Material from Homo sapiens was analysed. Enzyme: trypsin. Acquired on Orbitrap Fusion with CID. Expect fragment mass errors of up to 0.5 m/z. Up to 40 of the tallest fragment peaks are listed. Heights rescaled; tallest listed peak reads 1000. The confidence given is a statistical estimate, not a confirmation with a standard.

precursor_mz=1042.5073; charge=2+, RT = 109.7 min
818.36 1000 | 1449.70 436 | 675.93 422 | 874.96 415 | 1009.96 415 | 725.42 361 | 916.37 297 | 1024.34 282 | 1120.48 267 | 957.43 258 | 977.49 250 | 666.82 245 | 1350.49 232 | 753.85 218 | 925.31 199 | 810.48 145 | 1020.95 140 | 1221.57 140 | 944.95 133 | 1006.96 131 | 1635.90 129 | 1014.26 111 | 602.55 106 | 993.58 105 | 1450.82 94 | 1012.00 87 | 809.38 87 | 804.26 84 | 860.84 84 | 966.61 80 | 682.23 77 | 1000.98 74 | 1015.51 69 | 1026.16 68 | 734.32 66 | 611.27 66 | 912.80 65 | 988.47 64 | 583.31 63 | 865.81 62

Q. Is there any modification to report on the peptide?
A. Yes. Mods: a TMT 6/10/11-plex tag on the N-terminus.

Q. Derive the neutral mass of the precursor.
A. First m/z − 1.00728, then × 2: 2083.000 Da.

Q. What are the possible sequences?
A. {"(+229.16)-HTDVQFYTEVGEITTD": 0.99}

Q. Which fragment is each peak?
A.
818.36	b(12) 2+
1449.70	b(10)
675.93	b(9) 2+
874.96	b(13) 2+
725.42	b(10) 2+
1120.48	b(7)
957.43	b(6)
1350.49	b(9)
753.85	b(11) 2+
810.48	b(5)
1221.57	b(8)
1450.82	b(10) isotope
682.23	b(4)
734.32	y(7)
611.27	b(8) 2+
583.31	b(3)

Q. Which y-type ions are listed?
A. y7.